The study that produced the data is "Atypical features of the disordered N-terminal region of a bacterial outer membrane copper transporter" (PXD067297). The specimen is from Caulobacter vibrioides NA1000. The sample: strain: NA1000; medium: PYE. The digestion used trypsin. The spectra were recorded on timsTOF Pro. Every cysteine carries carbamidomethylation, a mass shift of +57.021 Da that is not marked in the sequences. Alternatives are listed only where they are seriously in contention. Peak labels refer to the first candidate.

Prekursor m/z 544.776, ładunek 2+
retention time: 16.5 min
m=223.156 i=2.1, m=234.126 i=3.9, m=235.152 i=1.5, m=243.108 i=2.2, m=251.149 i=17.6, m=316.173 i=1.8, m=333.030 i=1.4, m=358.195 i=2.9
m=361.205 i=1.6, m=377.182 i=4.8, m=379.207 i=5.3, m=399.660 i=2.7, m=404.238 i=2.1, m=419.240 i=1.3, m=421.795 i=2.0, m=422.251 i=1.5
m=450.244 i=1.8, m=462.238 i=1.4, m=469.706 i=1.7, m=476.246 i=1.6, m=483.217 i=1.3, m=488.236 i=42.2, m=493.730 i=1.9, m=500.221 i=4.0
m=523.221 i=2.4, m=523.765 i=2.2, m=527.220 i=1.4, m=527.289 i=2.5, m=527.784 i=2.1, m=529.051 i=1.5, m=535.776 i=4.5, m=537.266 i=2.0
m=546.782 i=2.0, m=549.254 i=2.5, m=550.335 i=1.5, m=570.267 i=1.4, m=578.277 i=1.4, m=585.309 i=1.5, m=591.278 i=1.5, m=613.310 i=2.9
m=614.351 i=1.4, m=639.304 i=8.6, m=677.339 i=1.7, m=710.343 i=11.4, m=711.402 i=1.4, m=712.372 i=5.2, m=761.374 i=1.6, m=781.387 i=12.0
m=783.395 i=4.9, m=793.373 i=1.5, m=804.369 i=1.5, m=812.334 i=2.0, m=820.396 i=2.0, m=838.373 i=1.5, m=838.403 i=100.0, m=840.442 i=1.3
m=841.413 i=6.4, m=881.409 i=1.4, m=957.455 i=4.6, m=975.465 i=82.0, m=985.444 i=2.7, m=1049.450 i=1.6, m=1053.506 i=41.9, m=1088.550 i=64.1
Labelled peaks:
377.182 y3
476.246 y4
639.304 y5
710.343 y6
781.387 y7
838.403 y8
975.465 y9
488.236 y9++
251.149 b2
379.207 b4
450.244 b5
613.310 b6
712.372 b7
820.396 y8-H2O
957.455 y9-H2O
361.205 b4-H2O
223.156 a2
422.251 a5
585.309 a6
535.776 precursor-H2O++
1088.550 precursor
Candidate: LHGAAYVSDR [near certain]
Mods: none; Elemental formula: C47H73N15O15; Calculated mass: 1087.5411 Da; Explained intensity: 75%; Organism: Caulobacter vibrioides; Measured neutral mass: 1087.537 Da; Cleavage: one end was not made by the enzyme